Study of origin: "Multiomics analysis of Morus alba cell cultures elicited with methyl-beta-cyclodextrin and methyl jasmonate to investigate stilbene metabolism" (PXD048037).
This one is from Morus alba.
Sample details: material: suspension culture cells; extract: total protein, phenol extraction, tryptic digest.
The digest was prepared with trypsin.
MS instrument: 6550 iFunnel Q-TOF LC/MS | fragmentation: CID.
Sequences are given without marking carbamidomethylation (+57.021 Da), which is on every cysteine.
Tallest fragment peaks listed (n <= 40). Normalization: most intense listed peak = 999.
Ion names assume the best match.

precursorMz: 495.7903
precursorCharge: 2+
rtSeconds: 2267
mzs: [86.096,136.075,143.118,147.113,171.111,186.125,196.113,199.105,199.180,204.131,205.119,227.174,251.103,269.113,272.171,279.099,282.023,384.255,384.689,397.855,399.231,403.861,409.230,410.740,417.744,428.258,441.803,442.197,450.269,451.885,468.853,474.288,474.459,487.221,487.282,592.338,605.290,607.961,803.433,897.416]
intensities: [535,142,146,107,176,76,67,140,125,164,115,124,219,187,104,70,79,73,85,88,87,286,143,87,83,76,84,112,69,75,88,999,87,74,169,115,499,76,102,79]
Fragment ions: [(147.113, "y1 +K"), (204.131, "y2 +G"), (450.269, "y4 +FV"), (592.338, "y6 +AA"), (410.740, "y8(2+) +GK[Carbamyl]"), (171.111, "b2 +LG"), (399.231, "b4 +GK[Carbamyl]"), (803.433, "y8-17"), (143.118, "a2"), (487.282, "prec-17(2+)"), (86.096, "imm L/I")]
Top hit: LGGK[Carbamyl]AAFVGK (very likely, 90%)
Chemical formula: C45H75N13O12
Calculated monoisotopic mass: 989.5658 Da
Matched intensity: 28%
Stretches of unproven order: L1-G2, G3-K4, F7-V8